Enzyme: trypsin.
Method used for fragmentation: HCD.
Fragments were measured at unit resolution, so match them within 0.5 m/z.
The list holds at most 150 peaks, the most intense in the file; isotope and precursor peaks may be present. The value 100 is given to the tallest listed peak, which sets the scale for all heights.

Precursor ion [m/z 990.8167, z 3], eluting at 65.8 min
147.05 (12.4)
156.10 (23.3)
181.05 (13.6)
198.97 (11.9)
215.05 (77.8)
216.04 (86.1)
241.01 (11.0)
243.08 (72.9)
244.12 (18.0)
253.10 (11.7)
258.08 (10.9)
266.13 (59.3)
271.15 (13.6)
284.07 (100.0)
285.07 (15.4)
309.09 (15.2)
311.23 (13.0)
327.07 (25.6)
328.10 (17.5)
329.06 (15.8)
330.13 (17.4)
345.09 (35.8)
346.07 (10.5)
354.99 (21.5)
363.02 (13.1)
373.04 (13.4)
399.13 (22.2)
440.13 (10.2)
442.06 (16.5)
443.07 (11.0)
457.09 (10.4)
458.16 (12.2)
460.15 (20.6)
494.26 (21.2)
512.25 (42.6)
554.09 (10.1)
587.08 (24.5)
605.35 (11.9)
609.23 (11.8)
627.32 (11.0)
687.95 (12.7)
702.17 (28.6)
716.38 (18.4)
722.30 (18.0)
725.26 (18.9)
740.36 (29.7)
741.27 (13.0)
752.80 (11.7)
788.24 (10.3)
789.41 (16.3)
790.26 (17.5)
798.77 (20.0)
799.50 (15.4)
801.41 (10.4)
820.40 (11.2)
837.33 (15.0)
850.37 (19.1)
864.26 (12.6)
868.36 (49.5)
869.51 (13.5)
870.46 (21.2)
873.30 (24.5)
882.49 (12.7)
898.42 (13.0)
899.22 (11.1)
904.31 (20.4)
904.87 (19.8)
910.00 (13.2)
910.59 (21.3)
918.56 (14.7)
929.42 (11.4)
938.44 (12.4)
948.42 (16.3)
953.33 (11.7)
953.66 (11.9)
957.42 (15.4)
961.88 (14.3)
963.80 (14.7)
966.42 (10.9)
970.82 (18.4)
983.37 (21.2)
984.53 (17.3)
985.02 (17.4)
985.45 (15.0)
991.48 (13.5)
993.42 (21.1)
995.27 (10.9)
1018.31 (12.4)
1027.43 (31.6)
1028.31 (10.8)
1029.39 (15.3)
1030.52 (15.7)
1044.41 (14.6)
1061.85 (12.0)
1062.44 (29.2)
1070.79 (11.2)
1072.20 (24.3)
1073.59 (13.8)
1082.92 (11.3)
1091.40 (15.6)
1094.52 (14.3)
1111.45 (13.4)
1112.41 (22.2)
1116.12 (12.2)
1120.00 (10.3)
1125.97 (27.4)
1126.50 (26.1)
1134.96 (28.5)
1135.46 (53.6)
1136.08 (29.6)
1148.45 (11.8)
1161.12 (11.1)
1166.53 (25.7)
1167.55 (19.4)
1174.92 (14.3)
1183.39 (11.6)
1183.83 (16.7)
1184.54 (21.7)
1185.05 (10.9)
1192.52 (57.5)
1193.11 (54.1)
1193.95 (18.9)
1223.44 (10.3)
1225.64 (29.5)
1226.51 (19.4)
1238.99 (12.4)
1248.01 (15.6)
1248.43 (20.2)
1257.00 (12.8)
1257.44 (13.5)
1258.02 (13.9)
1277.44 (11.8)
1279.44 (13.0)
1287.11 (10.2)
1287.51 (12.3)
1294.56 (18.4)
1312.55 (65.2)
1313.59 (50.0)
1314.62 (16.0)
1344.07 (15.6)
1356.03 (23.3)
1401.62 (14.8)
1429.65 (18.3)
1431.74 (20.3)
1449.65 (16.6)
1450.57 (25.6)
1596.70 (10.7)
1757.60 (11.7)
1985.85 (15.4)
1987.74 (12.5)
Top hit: IESQEN[Deamidated]SKLSQEFHSLEDKLDLDHK [95%]
Formula: C127H200N34O48 | Monoisotopic mass: 2969.4254 Da | Precursor mass error: +1.0 ppm | Intensity explained: 40% | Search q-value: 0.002 | Stretches of unproven order: S10-E12
Explained peaks: 147.05 y1 | 215.05 a2 | 243.08 b2 | 266.13 y2-H2O | 284.07 y2 | 330.13 b3 | 399.13 y3 | 440.13 b4-H2O | 458.16 b4 | 512.25 y4 | 609.23 y5-H2O | 627.32 y5 | 687.95 b12++ | 702.17 b6 | 725.26 y12++ | 740.36 y6 | 741.27 y6 isotope | 798.77 y13++ | 850.37 y7-H2O | 868.36 y7 | 869.51 y7 isotope | 873.30 b15++ | 966.42 y8-NH3 | 970.82 y16++ | 983.37 y8 | 1027.43 y17++ | 1030.52 b9 | 1091.40 y18++ | 1094.52 y9-H2O | 1112.41 y9 | 1116.12 b19++ | 1135.46 y19++ | 1192.52 y20++ | 1225.64 y10 | 1226.51 y10 isotope | 1257.00 y21++ | 1294.56 y11-H2O | 1312.55 y11 | 1313.59 y11 isotope | 1344.07 b23++ | 1429.65 y24++ | 1449.65 y12 | 1596.70 y13